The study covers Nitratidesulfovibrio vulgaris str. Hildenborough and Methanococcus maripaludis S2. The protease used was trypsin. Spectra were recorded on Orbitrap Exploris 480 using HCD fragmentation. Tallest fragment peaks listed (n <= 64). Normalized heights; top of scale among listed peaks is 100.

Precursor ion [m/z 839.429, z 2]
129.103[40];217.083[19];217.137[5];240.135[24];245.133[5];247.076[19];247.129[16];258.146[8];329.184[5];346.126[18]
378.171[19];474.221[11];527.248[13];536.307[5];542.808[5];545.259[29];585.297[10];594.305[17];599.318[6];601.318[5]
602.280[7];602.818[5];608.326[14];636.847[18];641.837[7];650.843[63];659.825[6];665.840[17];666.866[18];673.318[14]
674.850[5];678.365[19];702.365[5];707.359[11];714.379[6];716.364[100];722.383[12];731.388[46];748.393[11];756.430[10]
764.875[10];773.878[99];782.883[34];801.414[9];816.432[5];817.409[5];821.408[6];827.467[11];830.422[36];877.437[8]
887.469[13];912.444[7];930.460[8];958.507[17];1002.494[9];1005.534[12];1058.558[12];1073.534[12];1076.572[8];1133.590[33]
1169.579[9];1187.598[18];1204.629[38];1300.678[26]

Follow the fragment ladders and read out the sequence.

In neutral form, the 2+ precursor at m/z 839.429 has a mass of 1676.843 Da.

Here is the y series, read from the C-terminus and starting from water plus a proton (19.018):
y2 247.129: +228.111 = a gap that may be D + L/I, or E + V, or M + P (this step gives no order)
y3 378.171: +131.042 = M
y? 748.393: +370.222 = a gap (residues unknown)
y? 877.437: +129.044 = E
y? 1005.534: +128.097 = K
y? 1076.572: +71.038 = A
y? 1133.590: +57.018 = G
y? 1204.629: +71.039 = A
From the final y ion to the whole peptide (MH+): 473.22 = a gap (residues unknown)

b series read N-terminus first; origin at a proton (1.007):
b2 217.083: +216.076 = a gap that may be C + L/I, or D + T, or E + S (this step gives no order)
b3 346.126: +129.043 = E
b4 474.221: +128.095 = K
b5 545.259: +71.038 = A
b6 602.280: +57.021 = G
b7 673.318: +71.038 = A
b8 801.414: +128.096 = K
b9 930.460: +129.046 = E
b10 1058.558: +128.098 = K
b11 1187.598: +129.040 = E
b12 1300.678: +113.080 = L/I
How far from the last b ion to MH+ minus water? 359.16 = a gap (residues unknown)

From these steps alone: [gap 216.076]EKAGAKEKELM[gap 228.111]. Any L could be I.

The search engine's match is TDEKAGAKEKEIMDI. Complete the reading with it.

TD weighs 216.075, for the gap of 216.076.
DI weighs 228.111, for the gap of 228.111.
Peptide mass: 1676.829 Da (calculated).

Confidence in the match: 99%
Fragment annotation: y2 (247.13), y3 (378.17), y6 (748.39), y7 (877.44), y8 (1005.53), y9 (1076.57), y10 (1133.59), y11 (1204.63), y11^2 (602.82), y12^2 (666.87), y13^2 (731.39), b2 (217.08), b3 (346.13), b4 (474.22), b5 (545.26), b6 (602.28), b7 (673.32), b8 (801.41), b9 (930.46), b10 (1058.56), b11 (1187.60), b11^2 (594.31), b12 (1300.68), b12^2 (650.84), b13^2 (716.36), b14^2 (773.88), y13-18^2 (722.38), b5-18 (527.25), b9-18 (912.44), b11-18 (1169.58), b11-18^2 (585.30), b12-18^2 (641.84), b13-18^2 (707.36), b14-18^2 (764.88), precursor-18^2 (830.42), int(IM-28) (217.14), int(EK-18) (240.14), int(IM) (245.13), int(MD) (247.08), int(EK) (258.15), int(EKA) (329.18)